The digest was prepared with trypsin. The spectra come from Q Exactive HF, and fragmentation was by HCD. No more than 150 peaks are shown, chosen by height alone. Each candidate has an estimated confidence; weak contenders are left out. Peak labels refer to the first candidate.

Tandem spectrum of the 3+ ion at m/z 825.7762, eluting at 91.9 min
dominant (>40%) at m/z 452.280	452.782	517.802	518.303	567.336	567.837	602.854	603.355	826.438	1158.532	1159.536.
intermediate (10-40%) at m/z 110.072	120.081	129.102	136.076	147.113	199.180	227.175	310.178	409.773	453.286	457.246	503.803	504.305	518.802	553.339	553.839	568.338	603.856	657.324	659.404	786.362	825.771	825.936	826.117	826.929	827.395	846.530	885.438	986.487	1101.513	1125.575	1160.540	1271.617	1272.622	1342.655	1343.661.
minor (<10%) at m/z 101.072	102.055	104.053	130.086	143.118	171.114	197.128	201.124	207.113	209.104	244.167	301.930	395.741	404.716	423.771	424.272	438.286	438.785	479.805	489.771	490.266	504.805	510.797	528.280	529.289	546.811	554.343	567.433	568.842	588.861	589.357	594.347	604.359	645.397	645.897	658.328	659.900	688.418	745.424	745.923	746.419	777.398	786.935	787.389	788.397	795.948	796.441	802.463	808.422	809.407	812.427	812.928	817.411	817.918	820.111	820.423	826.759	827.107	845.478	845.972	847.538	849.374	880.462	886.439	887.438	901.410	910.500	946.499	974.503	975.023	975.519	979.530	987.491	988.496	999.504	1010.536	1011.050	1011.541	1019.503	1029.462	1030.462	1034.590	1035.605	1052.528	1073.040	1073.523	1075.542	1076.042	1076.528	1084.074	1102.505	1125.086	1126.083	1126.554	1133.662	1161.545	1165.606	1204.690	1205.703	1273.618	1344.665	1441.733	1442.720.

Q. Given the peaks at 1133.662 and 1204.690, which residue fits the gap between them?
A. A difference of 71.028 is observed; it matches alanine (A), residue mass 71.037.

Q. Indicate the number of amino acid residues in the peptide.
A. The peptide has 22 residues.

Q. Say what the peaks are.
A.
mz,ion
147.113,y1 +K
310.178,y2 +Y
457.246,y3 +F
528.280,y4 +A
657.324,y5 +E
786.362,y6 +E
885.438,y7 +V
986.487,y8 +T
1101.513,y9 +D
1158.532,y10 +G
1271.617,y11 +L
1342.655,y12 +A
1441.733,y13 +V
1075.542,y19++
1125.086,y20++ +V
227.175,b2 +IL
846.530,b7
423.771,b7++
452.280,b8++ +G
1034.590,b9 +M
517.802,b9++
1133.662,b10 +V
567.336,b10++
1204.690,b11 +A
602.854,b11++
659.404,b12++ +L
745.424,b14++ +GD
795.948,b15++ +T
845.478,b16++ +V
129.102,y1-H2O
130.086,y1-NH3
594.347,b11-NH3++
786.935,b15-H2O++
199.180,a2
820.111,p-NH3+++
825.771,p+++
143.118,int. VA-CO
171.114,int. VA
201.124,int. TV
102.055,imm(E)
104.053,imm(M)
110.072,imm(H)
120.081,imm(F)
136.076,imm(Y)
424.272,b7++ isotope
452.782,b8++ isotope
453.286,b8++ 2nd isotope
518.303,b9++ isotope
518.802,b9++ 2nd isotope
529.289,y4 isotope
567.837,b10++ isotope
568.338,b10++ 2nd isotope
568.842,b10++ 3rd isotope
603.355,b11++ isotope
603.856,b11++ 2nd isotope
604.359,b11++ 3rd isotope
658.328,y5 isotope
659.900,b12++ isotope
745.923,b14++ isotope
746.419,b14++ 2nd isotope
845.972,b16++ isotope
847.538,b7 isotope
886.439,y7 isotope
887.438,y7 2nd isotope
987.491,y8 isotope
988.496,y8 2nd isotope
1076.042,y19++ isotope
1159.536,y10 isotope
1160.540,y10 2nd isotope
1161.545,y10 3rd isotope
1205.703,b11 isotope
1272.622,y11 isotope
1273.618,y11 2nd isotope
1343.661,y12 isotope
1344.665,y12 2nd isotope

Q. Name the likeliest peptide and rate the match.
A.
* ILVLRNHGMVALGDTVEEAFYK, probability 0.99

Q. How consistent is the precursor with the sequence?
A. Computed m/z 825.7737, giving +3.1 ppm error.